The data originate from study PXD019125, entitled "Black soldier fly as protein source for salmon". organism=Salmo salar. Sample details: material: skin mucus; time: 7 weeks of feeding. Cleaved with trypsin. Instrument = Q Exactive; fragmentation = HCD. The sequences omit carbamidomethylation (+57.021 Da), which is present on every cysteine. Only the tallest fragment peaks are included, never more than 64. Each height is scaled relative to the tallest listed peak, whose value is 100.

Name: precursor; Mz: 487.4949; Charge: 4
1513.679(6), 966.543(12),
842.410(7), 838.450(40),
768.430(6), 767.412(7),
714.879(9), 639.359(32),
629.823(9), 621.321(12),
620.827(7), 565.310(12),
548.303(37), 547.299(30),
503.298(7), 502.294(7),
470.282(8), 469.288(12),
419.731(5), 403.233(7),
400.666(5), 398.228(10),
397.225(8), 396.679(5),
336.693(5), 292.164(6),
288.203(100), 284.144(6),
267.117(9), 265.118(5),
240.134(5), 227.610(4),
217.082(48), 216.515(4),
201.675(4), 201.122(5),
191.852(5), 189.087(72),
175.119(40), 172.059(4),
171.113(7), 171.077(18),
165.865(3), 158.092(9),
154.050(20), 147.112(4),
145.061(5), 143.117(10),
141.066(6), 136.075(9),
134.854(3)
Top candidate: SEASGSGLEYKAQHVDLR
Certainty: secure
Modifications: none
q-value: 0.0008
Measured neutral mass: 1945.950 Da
Peak assignments:
1513.679(6) (?), 966.543(12) (y8),
842.410(7) (?), 838.450(40) (y7),
768.430(6) (?), 767.412(7) (y6),
714.879(9) (y12^2), 639.359(32) (y5),
629.823(9) (y10^2), 621.321(12) (y10-NH3^2),
620.827(7) (y10-H2O^2), 565.310(12) (y9^2),
548.303(37) (?), 547.299(30) (?),
503.298(7) (?), 502.294(7) (y4),
470.282(8) (?), 469.288(12) (?),
419.731(5) (y7^2), 403.233(7) (y3),
400.666(5) (?), 398.228(10) (?),
397.225(8) (?), 396.679(5) (?),
336.693(5) (?), 292.164(6) (int(YK)),
288.203(100) (y2), 284.144(6) (?),
267.117(9) (?), 265.118(5) (?),
240.134(5) (?), 227.610(4) (?),
217.082(48) (b2), 216.515(4) (?),
201.675(4) (?), 201.122(5) (?),
191.852(5) (?), 189.087(72) (a2),
175.119(40) (y1), 172.059(4) (?),
171.113(7) (int(GL)), 171.077(18) (?),
165.865(3) (?), 158.092(9) (y1-NH3),
154.050(20) (?), 147.112(4) (?),
145.061(5) (int(SG)), 143.117(10) (int(GL-CO)),
141.066(6) (?), 136.075(9) (Y immonium),
134.854(3) (?)